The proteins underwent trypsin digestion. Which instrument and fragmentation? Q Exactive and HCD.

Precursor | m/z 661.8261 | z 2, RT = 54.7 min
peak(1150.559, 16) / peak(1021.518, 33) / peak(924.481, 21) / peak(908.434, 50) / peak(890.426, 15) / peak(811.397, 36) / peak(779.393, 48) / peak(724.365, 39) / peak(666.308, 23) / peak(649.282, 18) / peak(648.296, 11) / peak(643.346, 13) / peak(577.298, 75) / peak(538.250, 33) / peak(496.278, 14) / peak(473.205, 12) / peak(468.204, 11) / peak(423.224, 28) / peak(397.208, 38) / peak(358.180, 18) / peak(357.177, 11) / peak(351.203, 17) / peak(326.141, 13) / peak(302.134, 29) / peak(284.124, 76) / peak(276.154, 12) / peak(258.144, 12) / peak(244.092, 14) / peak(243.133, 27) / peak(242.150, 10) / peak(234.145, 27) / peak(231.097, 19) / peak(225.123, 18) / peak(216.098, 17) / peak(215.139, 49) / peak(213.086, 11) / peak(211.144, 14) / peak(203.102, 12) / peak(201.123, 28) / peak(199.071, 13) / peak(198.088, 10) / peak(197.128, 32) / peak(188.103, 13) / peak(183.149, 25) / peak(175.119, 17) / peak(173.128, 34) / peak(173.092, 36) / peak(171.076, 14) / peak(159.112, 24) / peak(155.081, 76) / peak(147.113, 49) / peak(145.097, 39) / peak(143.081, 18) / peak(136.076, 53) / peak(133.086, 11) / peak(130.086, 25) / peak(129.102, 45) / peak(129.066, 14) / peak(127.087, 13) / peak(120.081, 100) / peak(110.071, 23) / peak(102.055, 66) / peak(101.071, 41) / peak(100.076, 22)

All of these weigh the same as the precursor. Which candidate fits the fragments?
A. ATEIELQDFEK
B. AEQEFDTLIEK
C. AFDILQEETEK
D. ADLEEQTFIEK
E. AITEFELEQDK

A = ATEIELQDFEK. For the b and y ions, the match counts are 11 for A, 2 for B, 2 for C, 2 for D and 2 for E.

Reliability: firm, 99%
Identified fragments:
101.07 → imm Q
102.06 → imm E
120.08 → imm F
129.10 → y1-H2O
130.09 → y1-NH3
145.10 → a2
147.11 → y1
155.08 → b2-H2O
173.09 → b2
203.10 → TE-CO internal
213.09 → TE-H2O internal
215.14 → EI-CO internal
216.10 → QD-CO internal
225.12 → EI-H2O internal
231.10 → TE internal
242.15 → LQ internal
243.13 → EI internal
244.09 → QD internal
258.14 → y2-H2O
276.15 → y2
284.12 → b3-H2O
302.13 → b3
357.18 → LQD internal
397.21 → b4-H2O
423.22 → y3
538.25 → y4
648.30 → y5-H2O
649.28 → y5-NH3
666.31 → y5
779.39 → y6
890.43 → y7-H2O
908.43 → y7
1021.52 → y8
1150.56 → y9